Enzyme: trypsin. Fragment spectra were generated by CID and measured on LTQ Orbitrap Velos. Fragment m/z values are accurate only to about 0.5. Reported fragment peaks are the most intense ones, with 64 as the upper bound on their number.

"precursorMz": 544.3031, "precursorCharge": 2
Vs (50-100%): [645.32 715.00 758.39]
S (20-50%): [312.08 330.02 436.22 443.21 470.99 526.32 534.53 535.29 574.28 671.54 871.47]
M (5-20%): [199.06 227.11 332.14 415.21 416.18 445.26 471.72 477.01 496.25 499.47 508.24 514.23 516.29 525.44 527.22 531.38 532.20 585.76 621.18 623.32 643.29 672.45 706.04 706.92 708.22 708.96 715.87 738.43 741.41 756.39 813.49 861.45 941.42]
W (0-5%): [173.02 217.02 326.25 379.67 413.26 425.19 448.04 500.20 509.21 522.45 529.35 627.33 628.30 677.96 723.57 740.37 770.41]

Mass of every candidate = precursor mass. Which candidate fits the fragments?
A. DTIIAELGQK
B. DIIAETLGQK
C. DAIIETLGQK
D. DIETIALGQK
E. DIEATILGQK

A (DTIIAELGQK). How many b and y ions match? 16 for A, 7 for B, 7 for C, 7 for D and 7 for E.

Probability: 0.99
Fragment ions:
- 758.39: y7+
- 645.32: y6+
- 312.08: b3-H2O+
- 443.21: b4+
- 574.28: y5+
- 330.02: b3+
- 436.22: y8++
- 871.47: y8+
- 514.23: b5+
- 445.26: y4+
- 756.39: b7+
- 813.49: b8+
- 332.14: y3+
- 741.41: y7-NH3+
- 643.29: b6+
- 941.42: b9+
- 415.21: a4+
- 738.43: b7-H2O+
- 496.25: b5-H2O+
- 199.06: b2-H2O+
- 627.33: y6-H2O+
- 217.02: b2+
- 425.19: b4-H2O+
- 379.67: y7++
- 740.37: y7-H2O+